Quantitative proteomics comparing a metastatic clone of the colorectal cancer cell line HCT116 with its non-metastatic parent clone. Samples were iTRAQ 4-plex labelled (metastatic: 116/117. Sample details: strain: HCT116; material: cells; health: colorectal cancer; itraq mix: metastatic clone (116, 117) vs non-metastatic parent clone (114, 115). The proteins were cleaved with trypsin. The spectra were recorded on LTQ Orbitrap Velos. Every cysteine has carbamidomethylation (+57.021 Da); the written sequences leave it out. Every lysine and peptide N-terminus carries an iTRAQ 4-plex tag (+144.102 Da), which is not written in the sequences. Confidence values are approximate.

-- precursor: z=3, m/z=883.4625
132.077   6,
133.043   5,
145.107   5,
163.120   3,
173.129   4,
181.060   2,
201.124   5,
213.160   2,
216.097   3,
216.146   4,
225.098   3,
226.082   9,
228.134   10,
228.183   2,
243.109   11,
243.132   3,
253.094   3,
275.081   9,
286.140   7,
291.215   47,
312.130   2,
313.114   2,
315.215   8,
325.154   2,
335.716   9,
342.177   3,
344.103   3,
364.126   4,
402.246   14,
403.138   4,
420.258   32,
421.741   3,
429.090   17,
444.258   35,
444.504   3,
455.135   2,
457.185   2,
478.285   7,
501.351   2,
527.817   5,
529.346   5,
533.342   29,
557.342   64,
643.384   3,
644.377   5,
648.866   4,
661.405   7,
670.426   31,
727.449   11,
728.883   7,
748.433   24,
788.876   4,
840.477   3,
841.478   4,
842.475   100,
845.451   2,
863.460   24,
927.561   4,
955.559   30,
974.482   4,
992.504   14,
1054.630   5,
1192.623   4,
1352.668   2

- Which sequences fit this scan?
  AVELLGDIVQNCSLEDSQIEK (prob. 0.99)

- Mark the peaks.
  133.043 Imm-C(cam) | 173.129 internal SL-CO | 201.124 internal SL | 213.160 internal IV | 216.097 internal SQ | 216.146 b1 | 228.134 internal VQ | 243.109 internal QN | 243.132 internal EL | 275.081 internal NC | 286.140 internal LGD | 291.215 y1 | 315.215 b2 | 342.177 internal VQN | 402.246 y2-H2O | 403.138 internal QNC | 420.258 y2 | 444.258 b3 | 529.346 a4 | 533.342 y3 | 557.342 b4 | 643.384 y4-H2O | 644.377 y4-NH3 | 661.405 y4 | 670.426 b5 | 727.449 b6 | 748.433 y5 | 788.876 y12-H2O^2 | 842.475 b7 | 845.451 y6-H2O | 863.460 y6 | 927.561 a8 | 955.559 b8 | 992.504 y7 | 1054.630 b9 | 1192.623 y9

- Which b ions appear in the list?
  b1, b2, b3, b4, b5, b6, b7, b8 and b9.

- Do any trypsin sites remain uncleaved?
  No.

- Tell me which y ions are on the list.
  y1, y2, y3, y4, y5, y6, y7 and y9.

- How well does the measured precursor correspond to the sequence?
  Calculated m/z: 883.4612; error: +1.4 ppm.